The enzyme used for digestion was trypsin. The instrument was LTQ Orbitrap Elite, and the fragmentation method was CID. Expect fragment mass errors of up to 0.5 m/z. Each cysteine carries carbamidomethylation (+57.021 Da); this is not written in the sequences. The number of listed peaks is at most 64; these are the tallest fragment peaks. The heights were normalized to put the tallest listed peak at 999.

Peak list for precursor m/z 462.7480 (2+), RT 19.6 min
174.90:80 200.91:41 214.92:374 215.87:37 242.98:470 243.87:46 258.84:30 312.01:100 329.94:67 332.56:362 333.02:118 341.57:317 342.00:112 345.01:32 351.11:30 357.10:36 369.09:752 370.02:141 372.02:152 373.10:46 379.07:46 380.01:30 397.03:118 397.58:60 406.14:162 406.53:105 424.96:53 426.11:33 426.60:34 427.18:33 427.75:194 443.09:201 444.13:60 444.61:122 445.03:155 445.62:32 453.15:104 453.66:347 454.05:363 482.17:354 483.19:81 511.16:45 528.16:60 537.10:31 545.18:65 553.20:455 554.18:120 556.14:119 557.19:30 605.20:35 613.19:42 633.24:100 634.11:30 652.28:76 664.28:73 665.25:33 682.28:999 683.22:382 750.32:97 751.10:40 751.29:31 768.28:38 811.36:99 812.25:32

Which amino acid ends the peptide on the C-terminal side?
R, arginine.

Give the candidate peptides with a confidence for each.
LEEALGHR
Probability: 90%
Competing matches: IEEAIGHR [10%]
Leucine and isoleucine cannot be told apart here.

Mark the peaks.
{"682.28": "y6", "369.09": "y3", "242.98": "b2", "553.20": "y5", "683.22": "y6 isotope", "214.92": "a2", "454.05": "precursor-18(2+)", "482.17": "y4", "341.57": "y6(2+)", "443.09": "b4", "406.14": "y7(2+)", "372.02": "b3", "370.02": "y3 isotope", "554.18": "y5 isotope", "556.14": "b5", "312.01": "y2", "811.36": "y7", "750.32": "b7", "483.19": "y4 isotope", "174.90": "y1", "664.28": "y6-18", "444.13": "b4 isotope", "528.16": "a5", "373.10": "b3 isotope", "613.19": "b6", "812.25": "y7 isotope", "351.11": "y3-18", "557.19": "b5 isotope"}

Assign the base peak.
m/z 682.28 is due to y6, that is, the last 6 residues (EALGHR), charge 1+.

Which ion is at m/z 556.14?
Ion: b5. m/z: 556.14. Corresponds to the first 5 residues (LEEAL), charge 1+.